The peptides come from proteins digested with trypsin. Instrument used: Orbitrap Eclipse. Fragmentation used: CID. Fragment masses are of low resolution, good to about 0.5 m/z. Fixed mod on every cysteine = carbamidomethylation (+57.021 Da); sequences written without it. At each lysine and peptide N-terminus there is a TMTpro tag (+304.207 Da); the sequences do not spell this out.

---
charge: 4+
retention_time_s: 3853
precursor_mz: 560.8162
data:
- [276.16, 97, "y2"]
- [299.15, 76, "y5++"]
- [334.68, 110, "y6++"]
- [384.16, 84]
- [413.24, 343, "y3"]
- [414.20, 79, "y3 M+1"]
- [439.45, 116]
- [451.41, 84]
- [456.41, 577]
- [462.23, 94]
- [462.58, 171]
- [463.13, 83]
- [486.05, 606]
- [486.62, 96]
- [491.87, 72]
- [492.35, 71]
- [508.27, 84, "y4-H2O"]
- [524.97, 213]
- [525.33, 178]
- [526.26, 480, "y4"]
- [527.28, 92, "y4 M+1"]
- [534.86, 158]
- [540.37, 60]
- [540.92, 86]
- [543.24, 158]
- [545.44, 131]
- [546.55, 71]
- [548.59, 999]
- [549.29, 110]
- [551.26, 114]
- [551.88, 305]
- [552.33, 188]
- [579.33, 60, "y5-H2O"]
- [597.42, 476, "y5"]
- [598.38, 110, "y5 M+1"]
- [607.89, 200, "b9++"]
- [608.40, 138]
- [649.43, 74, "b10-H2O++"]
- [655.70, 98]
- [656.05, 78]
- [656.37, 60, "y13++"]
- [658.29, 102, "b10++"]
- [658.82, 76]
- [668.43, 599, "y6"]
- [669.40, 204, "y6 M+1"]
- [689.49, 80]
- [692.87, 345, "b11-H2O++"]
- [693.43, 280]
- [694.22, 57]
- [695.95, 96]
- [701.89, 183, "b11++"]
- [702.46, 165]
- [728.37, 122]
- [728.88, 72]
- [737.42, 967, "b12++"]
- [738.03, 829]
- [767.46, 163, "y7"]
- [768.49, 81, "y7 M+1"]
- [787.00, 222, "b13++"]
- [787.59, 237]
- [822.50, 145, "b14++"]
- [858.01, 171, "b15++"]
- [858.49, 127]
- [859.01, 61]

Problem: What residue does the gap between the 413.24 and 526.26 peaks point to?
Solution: The interval measures 113.02 and matches leucine or isoleucine (L/I), residue mass 113.08.

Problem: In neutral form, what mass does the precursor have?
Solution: (m/z − 1.00728) × 4 = 2239.236 Da.

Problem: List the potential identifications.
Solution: {"ANRPEGTALTSAVAALHTR": "99%"}

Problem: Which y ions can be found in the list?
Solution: y2, y3, y4, y5, y6, y7 and y13.

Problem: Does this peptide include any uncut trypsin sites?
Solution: The peptide contains none.

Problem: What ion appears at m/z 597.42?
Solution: You are looking at y5 at m/z 597.42, which corresponds to the last 5 residues (ALHTR), charge 1+.